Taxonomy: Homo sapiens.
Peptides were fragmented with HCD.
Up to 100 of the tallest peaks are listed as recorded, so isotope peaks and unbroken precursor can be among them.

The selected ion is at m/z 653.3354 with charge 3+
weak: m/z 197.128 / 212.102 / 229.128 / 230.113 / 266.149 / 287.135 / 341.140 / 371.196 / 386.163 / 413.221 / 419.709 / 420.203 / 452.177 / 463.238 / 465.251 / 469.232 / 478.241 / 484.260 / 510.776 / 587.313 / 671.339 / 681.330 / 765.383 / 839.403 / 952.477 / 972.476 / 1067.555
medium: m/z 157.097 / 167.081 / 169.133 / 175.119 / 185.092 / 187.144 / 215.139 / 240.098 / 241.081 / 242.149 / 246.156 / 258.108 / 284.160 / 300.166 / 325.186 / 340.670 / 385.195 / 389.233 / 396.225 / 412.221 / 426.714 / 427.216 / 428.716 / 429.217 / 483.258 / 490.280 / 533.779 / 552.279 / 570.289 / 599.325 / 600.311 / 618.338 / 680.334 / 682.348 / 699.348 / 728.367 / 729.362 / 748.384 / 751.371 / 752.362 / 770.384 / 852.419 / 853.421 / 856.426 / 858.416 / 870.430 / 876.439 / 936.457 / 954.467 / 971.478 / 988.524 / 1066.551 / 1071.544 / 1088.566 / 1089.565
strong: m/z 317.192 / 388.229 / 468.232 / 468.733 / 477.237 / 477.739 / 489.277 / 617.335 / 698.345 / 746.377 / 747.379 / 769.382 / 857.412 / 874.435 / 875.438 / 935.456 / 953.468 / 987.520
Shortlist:
1) SPVQASQATTLQEQTAAAR (very high)
Bond coverage: 17 of 18
Peak identities:
a2	157.10
b2-H2O	167.08
PV-CO internal	169.13
y1	175.12
b2	185.09
TL-CO internal	187.14
PV internal	197.13
QT-H2O internal	212.10
TL internal	215.14
y2-NH3	229.13
QT internal	230.11
QE-H2O internal	240.10
LQ internal	242.15
y2	246.16
QE internal	258.11
b3-H2O	266.15
b3	284.16
QAS internal	287.14
y3-NH3	300.17
y3	317.19
PVQ internal	325.19
y4	388.23
y4 isotope	389.23
PVQA internal	396.23
b4	412.22
b4 isotope	413.22
y8-H2O^2	428.72
y8-H2O^2 isotope	429.22
b5	483.26
b5 isotope	484.26
y5	489.28
y5 isotope	490.28
b6-H2O	552.28
b6	570.29
y6-H2O	599.33
y6-NH3	600.31
y6	617.34
y6 isotope	618.34
b7-H2O	680.33
b7	698.35
b7 isotope	699.35
y7-H2O	728.37
y7	746.38
y7 isotope	747.38
y7 2nd isotope	748.38
b8-H2O	751.37
b8-NH3	752.36
y15-NH3^2	765.38
b8	769.38
b8 isotope	770.38
b9-H2O	852.42
b9-H2O isotope	853.42
y8-H2O	856.43
y8-NH3	857.41
y8-NH3 isotope	858.42
b9	870.43
y8	874.44
y8 isotope	875.44
y8 2nd isotope	876.44
b10-H2O	953.47
b10-H2O isotope	954.47
b10	971.48
b10 isotope	972.48
y9	987.52
y9 isotope	988.52
b11-H2O	1066.55
b11-H2O isotope	1067.56
y10-NH3	1071.54
y10	1088.57
y10 isotope	1089.57